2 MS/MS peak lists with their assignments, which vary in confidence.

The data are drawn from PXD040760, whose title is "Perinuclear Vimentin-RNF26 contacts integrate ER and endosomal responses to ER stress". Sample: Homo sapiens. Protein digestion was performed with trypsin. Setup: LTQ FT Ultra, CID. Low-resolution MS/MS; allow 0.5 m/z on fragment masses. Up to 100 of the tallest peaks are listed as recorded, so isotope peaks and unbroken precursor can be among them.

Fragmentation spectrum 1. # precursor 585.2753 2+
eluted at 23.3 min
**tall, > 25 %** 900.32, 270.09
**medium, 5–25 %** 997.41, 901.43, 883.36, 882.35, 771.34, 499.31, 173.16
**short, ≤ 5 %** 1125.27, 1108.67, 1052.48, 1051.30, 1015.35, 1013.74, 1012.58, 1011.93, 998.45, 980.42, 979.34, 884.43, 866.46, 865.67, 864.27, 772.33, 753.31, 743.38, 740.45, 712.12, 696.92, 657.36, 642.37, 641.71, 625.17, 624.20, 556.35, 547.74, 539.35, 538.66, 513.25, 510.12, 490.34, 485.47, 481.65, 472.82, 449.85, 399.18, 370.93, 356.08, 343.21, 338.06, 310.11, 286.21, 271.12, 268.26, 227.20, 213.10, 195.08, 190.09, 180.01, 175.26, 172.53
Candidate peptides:
  ERLNEEEPPG: 0.99
Modifications: none
Molecular formula: C48H76N14O20
Termini: one end was not made by the enzyme
Labelled peaks:
* 173.16 = y2
* 270.09 = y3
* 490.34 = b8-H2O^2
* 499.31 = b8^2
* 547.74 = b9^2
* 642.37 = b5
* 771.34 = y7 or b6
* 882.35 = b7-H2O
* 900.32 = b7
* 901.43 = b7+i
* 997.41 = b8
* 998.45 = b8+i

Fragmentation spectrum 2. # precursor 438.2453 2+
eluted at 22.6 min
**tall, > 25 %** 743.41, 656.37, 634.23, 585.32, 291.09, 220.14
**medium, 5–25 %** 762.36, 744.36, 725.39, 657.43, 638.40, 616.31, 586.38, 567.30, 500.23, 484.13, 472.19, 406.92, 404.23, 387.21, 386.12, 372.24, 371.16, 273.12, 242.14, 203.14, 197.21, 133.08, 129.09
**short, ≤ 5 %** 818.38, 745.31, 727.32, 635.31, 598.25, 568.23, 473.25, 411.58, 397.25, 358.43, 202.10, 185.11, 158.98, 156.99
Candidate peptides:
  LQETKEK: 0.55
  anything else: 0.45
Labelled peaks:
* 129.09 = y1-H2O
* 242.14 = b2
* 371.16 = b3
* 386.12 = y3-H2O
* 387.21 = y3-NH3
* 404.23 = y3
* 472.19 = b4
* 473.25 = b4+i
* 616.31 = y5-H2O
* 634.23 = y5
* 635.31 = y5+i
* 762.36 = y6